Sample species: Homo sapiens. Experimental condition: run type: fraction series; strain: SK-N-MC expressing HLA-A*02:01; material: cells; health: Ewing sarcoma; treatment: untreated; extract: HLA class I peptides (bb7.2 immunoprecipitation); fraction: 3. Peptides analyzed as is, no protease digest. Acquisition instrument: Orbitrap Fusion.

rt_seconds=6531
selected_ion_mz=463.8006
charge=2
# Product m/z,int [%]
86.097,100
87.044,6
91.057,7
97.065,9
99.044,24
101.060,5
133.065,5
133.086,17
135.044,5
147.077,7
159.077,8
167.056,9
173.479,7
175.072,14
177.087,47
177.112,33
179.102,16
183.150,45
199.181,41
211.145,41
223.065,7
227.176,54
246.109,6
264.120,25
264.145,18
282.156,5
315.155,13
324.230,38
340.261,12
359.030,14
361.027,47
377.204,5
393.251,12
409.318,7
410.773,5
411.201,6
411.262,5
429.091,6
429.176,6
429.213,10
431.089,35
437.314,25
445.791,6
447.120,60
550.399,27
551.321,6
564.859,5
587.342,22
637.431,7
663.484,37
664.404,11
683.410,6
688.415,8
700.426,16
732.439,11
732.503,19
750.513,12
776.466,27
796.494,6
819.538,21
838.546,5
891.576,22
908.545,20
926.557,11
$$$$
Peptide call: LLLPILSSA (near certain)
Molecular formula: C44H79N9O12; Bond coverage: 6 of 8; Protein: Discoidin domain-containing receptor 2 (DDR2, Q16832); Protein's organism: Homo sapiens
Fragment ions: 86.10 is immonium L/I | 147.08 is internal SS-CO | 159.08 is y2-H2O | 175.07 is internal SS | 177.09 is y2 | 183.15 is internal LP-CO | 199.18 is a2 | 211.15 is internal LP | 227.18 is b2 | 246.11 is y3-H2O | 264.12 is y3 | 324.23 is internal LLP | 340.26 is b3 | 377.20 is y4 | 409.32 is a4 | 411.26 is internal PILS | 437.31 is b4 | 550.40 is b5 | 587.34 is y6 | 663.48 is b6 | 700.43 is y7 | 732.50 is b7-H2O | 750.51 is b7 | 819.54 is b8-H2O